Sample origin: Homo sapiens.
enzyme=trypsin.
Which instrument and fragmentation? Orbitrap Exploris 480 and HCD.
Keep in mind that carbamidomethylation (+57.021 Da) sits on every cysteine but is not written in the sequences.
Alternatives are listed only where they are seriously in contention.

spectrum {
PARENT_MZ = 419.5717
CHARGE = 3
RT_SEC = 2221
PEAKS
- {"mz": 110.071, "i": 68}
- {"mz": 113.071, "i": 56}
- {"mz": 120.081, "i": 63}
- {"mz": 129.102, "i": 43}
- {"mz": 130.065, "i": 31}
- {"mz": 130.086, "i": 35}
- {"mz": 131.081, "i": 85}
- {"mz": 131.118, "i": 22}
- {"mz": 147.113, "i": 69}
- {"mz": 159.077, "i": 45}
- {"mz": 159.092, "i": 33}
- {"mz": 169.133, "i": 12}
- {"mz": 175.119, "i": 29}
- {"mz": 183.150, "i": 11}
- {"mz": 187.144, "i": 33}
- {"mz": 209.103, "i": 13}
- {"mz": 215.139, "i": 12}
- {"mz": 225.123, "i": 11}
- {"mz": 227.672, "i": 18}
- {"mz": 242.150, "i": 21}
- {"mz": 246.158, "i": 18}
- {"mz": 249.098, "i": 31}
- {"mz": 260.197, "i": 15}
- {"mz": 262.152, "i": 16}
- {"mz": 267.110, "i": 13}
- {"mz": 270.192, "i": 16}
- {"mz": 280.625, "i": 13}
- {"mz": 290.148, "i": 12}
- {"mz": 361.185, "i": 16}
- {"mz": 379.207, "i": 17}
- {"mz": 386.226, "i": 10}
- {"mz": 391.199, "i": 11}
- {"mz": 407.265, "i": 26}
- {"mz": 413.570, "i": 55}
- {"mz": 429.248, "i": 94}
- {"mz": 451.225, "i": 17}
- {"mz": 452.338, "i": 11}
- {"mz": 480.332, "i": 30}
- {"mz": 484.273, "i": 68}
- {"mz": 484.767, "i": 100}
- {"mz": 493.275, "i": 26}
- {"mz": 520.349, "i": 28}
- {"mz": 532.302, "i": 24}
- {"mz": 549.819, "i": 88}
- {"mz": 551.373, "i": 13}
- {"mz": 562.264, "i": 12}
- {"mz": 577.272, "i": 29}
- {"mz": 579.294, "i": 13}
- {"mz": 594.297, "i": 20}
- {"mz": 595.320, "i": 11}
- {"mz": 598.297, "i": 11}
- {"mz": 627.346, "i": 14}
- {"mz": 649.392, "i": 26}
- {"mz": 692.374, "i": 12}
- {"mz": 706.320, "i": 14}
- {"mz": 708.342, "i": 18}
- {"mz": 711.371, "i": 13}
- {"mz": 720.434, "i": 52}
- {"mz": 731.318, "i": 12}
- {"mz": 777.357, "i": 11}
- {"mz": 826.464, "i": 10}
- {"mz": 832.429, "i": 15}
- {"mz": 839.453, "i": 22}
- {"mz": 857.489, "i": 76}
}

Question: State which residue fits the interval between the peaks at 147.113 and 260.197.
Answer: gap=113.084; residue=leucine or isoleucine (L/I); residue mass=113.084

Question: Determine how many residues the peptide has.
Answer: It contains 11 residues.

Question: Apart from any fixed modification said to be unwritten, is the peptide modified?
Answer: No, nothing to report.

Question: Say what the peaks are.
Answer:
- 147.113: y1 +K
- 260.197: y2 +L
- 407.265: y3 +F
- 520.349: y4 +I
- 649.392: y5 +E
- 720.434: y6 +A
- 857.489: y7 +H
- 429.248: y7²⁺
- 493.275: y8²⁺ +Q
- 549.819: y9²⁺ +L
- 159.077: b2 +GT
- 129.102: y1-H2O
- 130.086: y1-NH3
- 484.273: y8-H2O²⁺
- 484.767: y8-NH3²⁺
- 832.429: b8-H2O
- 131.081: a2
- 413.570: p-H2O³⁺
- 187.144: int TL-CO
- 209.103: int HA
- 215.139: int TL
- 242.150: int LQ
- 379.207: int LQH
- 110.071: imm(H)
- 120.081: imm(F)

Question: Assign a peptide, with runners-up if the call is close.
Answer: GTLQHAEIFLK (prob. 0.99)

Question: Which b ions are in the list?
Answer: b2.

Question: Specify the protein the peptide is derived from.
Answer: Cystathionine gamma-lyase (CTH, P32929), residues 320 to 330.

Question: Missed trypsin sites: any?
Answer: It has none.